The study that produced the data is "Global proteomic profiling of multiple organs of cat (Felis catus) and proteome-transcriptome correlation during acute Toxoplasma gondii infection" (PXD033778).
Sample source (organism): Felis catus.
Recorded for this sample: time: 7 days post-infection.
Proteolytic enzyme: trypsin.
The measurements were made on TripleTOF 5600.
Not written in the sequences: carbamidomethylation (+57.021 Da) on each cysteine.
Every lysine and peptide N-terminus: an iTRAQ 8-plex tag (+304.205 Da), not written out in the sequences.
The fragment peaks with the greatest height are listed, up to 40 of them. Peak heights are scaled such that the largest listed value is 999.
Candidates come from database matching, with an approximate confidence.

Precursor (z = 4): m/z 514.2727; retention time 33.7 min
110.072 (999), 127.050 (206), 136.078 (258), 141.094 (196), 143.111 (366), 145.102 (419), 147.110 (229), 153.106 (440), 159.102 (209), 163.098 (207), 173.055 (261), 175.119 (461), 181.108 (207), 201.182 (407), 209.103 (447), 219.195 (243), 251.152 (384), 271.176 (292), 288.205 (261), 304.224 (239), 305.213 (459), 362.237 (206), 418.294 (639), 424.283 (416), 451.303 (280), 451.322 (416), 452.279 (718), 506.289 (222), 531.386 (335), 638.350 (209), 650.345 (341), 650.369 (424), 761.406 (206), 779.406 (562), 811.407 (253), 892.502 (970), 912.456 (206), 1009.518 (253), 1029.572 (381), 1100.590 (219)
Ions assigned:
m/z 175.119: y1
m/z 288.205: y2
m/z 650.369: y6
m/z 779.406: y7
m/z 892.502: y8
m/z 1100.590: y10
m/z 452.279: b1
m/z 271.176: y2-NH3
m/z 761.406: y7-H2O
m/z 424.283: a1
m/z 110.072: imm H
m/z 305.213: intact tag
Suggested sequence: FTGDGATAHLETGGFIR
Certainty: 0.90
Calculated mass: 2053.0536 Da | Mass error: +4.0 ppm | Share of listed intensity explained: 41% | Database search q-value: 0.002 | From protein: Choline dehydrogenase (CHDH, A0ABI7ZAN6) | Location: 402-418 | Taxon: Felis catus